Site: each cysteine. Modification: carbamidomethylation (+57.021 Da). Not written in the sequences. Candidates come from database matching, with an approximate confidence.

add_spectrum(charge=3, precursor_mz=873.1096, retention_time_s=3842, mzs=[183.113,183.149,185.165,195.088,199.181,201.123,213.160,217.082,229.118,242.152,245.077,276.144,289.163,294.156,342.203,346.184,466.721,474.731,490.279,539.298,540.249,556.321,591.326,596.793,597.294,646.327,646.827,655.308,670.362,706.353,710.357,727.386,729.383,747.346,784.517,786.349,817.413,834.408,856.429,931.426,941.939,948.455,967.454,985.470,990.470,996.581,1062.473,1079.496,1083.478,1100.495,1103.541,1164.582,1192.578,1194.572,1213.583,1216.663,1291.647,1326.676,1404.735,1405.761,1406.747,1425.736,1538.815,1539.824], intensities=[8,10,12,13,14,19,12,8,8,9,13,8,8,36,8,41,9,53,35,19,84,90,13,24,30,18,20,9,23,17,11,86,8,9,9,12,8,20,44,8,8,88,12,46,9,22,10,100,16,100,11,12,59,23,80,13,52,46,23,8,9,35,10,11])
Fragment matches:
ion	m/z
int. VT-18	183.11
int. IV-28	185.17
b2	195.09
int. VT	201.12
int. IV	213.16
int. TD	217.08
int. LD	229.12
int. DE	245.08
b3-18	276.14
y2	289.16
b3	294.16
int. LLD	342.20
y3	346.18
b9^2	474.73
b5	490.28
y5-17	539.30
b10^2	540.25
y5	556.32
b6	591.33
b11^2	596.79
b11^2 M+1	597.29
b12^2	646.33
b12^2 M+1	646.83
int. PVTDQN	655.31
y6	670.36
b7	706.35
y7-17	710.36
y7	727.39
b8	834.41
y8	856.43
b9-17	931.43
b9	948.46
y9-18	967.45
y9	985.47
b10-17	1062.47
b10	1079.50
y10-17	1083.48
y10	1100.50
a11	1164.58
b11	1192.58
y11	1213.58
b12	1291.65
y12	1326.68
b13	1404.74
y13	1425.74
y14	1538.82
y14 M+1	1539.82
Suggested sequence: HGVPVTDQNMIVLLDEEGNPLGNR
Probability correct: 99%
Runners-up: none in contention
Formula: C111H181N33O38S; Theoretical neutral mass: 2616.2966 Da; Precursor error: +4.0 ppm; Matched intensity: 89%; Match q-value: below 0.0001; Observed mass: 2616.307 Da; Order not fixed by the main ion series: H1-G2, P4-V5, P20-L21, N23-R24

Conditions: The enzyme used for digestion was trypsin. Method used for fragmentation: HCD.